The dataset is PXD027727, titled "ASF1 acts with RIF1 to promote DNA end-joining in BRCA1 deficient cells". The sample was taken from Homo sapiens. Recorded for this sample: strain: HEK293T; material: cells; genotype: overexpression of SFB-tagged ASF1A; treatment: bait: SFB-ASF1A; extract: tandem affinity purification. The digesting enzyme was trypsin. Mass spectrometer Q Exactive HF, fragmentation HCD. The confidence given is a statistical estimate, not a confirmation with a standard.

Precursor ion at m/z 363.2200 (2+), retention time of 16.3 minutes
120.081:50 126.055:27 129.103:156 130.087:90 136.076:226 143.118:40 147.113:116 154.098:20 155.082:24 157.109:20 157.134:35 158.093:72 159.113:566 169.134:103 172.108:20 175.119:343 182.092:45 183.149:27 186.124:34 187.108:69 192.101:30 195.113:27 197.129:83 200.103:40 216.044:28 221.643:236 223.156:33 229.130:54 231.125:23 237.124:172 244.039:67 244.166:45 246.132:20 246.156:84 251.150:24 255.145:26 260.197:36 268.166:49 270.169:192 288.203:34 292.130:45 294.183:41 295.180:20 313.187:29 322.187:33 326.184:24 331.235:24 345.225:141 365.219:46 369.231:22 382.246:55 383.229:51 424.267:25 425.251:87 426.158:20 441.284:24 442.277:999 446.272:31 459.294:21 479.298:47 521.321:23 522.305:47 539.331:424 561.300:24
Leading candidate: SVPPVAR (prob. 99%)
Modifications: none
Formula: C32H56N10O9
Matched intensity: 65%
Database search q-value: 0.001
Organism: Homo sapiens
Measured neutral mass: 724.425 Da
Peak annotations: 157.109 y1-H2O | 158.093 y1-NH3 | 159.113 a2 | 169.134 internal-VP-CO | 175.119 y1 | 187.108 b2 | 195.113 internal-PP | 197.129 internal-VP | 221.643 y4^2+ | 229.130 y2-NH3 | 246.156 y2 | 268.166 internal-PVA | 270.169 y5^2+ | 294.183 internal-VPP | 345.225 y3 | 365.219 internal-PPVA | 424.267 y4-H2O | 425.251 y4-NH3 | 442.277 y4 | 522.305 y5-NH3 | 539.331 y5